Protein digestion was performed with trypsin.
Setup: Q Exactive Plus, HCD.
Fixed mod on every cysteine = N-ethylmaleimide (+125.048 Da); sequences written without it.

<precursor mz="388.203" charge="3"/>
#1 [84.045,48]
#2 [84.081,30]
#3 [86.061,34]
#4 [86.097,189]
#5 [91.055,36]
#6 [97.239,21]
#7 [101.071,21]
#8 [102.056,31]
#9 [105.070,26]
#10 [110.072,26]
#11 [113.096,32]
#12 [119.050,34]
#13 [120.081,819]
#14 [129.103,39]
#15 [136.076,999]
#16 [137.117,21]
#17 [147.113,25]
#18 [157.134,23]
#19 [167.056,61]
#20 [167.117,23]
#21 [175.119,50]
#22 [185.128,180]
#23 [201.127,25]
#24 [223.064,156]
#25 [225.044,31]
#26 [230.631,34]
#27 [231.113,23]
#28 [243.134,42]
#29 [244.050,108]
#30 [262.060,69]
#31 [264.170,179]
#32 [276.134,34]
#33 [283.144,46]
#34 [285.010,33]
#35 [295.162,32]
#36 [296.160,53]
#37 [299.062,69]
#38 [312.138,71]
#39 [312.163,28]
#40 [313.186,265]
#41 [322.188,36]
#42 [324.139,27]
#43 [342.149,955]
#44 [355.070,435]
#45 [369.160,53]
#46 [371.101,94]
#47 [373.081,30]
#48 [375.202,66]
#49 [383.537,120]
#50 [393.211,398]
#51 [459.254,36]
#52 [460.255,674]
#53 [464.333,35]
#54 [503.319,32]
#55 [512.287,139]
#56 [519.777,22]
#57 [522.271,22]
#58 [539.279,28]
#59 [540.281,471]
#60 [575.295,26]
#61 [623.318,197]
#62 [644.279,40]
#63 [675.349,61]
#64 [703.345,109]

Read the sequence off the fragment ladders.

Taking the precursor at m/z 388.203 with its charge of 3+, we get a neutral mass of 1161.587 Da.

From the C-terminus, the y series, with water plus one proton (19.018) as its origin:
y1 185.128: +166.110 = R(+10.01)
y2 313.186: +128.058 = Q
y3 460.255: +147.069 = F
y4 623.318: +163.063 = Y
End of the y ladder to MH+: 539.28 = an unresolved gap

b series | from N-terminus | start H+ (1.007):
b 264.170: +263.163 = an unresolved gap
b 393.211: +129.041 = E
b 540.281: +147.070 = F
b 703.345: +163.064 = Y
From the final b ion to the whole peptide (MH+ minus water): 441.24 = an unresolved gap

Result: (263.163 Da)EFYFQR[Label:13C(6)15N(4)], incomplete where a mass is shown.

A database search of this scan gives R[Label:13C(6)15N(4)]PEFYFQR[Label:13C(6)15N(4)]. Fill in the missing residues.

Gap 263.163 -> R[Label:13C(6)15N(4)]P (263.162)
Total: 1161.583 Da calculated, 1161.587 Da from the precursor.

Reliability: almost certain
What each peak is: 84.045 imm E-H2O | 101.071 imm Q | 102.056 imm E | 120.081 imm F | 136.076 imm Y | 167.117 y1-H2O+ | 185.128 y1+ | 230.631 y3++ | 264.170 b2+ | 276.134 int FQ | 296.160 y2-NH3+ | 312.163 y4++ | 313.186 y2+ | 375.202 b3-H2O+ | 393.211 b3+ | 460.255 y3+ | 512.287 a4+ | 522.271 b4-H2O+ | 540.281 b4+ | 623.318 y4+ | 675.349 a5+ | 703.345 b5+